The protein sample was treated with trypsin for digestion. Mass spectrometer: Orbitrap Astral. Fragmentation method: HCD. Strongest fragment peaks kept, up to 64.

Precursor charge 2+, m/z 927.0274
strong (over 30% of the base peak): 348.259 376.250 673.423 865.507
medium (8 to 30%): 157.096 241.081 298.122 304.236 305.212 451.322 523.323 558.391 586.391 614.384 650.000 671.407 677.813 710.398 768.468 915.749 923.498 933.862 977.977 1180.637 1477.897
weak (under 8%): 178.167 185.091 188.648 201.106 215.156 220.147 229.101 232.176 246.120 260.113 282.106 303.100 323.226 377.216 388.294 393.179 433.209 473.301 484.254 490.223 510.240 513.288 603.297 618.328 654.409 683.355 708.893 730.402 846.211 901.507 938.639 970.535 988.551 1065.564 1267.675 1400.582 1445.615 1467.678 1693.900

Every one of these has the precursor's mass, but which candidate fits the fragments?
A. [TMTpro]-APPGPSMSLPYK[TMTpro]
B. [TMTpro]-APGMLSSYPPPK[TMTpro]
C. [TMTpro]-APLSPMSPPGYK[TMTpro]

C, namely [TMTpro]-APLSPMSPPGYK[TMTpro]. For the b and y ions, the match counts are 4 for A, 3 for B and 13 for C.

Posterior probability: 99%
Peak assignments:
| m/z | ion |
|---|---|
| 451.32 | y1 |
| 614.38 | y2 |
| 671.41 | y3 |
| 768.47 | y4 |
| 865.51 | y5 |
| 1180.64 | y8 |
| 1267.68 | y9 |
| 376.25 | b1 |
| 473.30 | b2 |
| 586.39 | b3 |
| 673.42 | b4 |
| 901.51 | b6 |
| 988.55 | b7 |
| 1065.56 | y7-H2O |
| 730.40 | y11-H2O^2 |
| 970.54 | b7-H2O |
| 348.26 | a1 |
| 558.39 | a3 |
| 157.10 | int. SP-CO |
| 185.09 | int. SP |
| 201.11 | int. PM-CO |
| 229.10 | int. PM |
| 510.24 | int. PMSPP |